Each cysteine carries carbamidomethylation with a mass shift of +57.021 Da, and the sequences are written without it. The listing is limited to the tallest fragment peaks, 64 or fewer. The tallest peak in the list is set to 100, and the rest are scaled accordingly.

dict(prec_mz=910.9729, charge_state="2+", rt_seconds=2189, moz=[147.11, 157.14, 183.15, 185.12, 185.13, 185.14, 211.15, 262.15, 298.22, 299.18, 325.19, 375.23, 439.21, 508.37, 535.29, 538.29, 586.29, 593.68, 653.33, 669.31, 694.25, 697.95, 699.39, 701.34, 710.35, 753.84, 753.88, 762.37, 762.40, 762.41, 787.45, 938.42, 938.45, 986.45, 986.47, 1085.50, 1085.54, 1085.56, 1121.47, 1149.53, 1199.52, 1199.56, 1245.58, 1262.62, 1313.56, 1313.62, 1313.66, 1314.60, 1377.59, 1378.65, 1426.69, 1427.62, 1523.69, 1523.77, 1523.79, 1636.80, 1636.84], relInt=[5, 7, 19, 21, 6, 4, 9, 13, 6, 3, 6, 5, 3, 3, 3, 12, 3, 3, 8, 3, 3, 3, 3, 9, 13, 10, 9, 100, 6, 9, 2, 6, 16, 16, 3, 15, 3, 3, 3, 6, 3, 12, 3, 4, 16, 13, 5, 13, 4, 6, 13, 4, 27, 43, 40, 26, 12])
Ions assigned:
y1+	147.11
a2+	157.14
int. IP-CO	183.15
b2+	185.13
int. IP	211.15
y2+	262.15
b3+	298.22
int. PLN	325.19
y3+	375.23
b5+	508.37
y4+	538.29
y5+	653.33
int. PLNNFD	701.34
y6+	710.35
y13-NH3++	753.84
y13++	762.37
y8+	938.45
y9+	1085.50
y10+	1199.56
y11+	1313.62
y11+ isotope	1314.60
y12+	1426.69
y13+	1523.77
y14+	1636.84
Putative IDs:
- LAIPLNNFDLGDYIDK, 99%
Formula: C84H129N19O26
Calculated monoisotopic mass: 1819.9356 Da
Precursor mass error: -2.4 ppm
Explained intensity: 59%
Bond coverage: 13 of 15
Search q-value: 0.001
Species: Opisthorchis viverrini

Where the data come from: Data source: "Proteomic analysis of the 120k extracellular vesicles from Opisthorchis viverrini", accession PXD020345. Species: Opisthorchis viverrini. The sample: material: 120k extracellular vesicles from adult worm excretory/secretory products; medium: RPMI 1640 with 1% glucose; extract: intravesicular cargo proteins (sonication release); fraction: gel slice 1. Enzyme: trypsin. Instrument: TripleTOF 6600.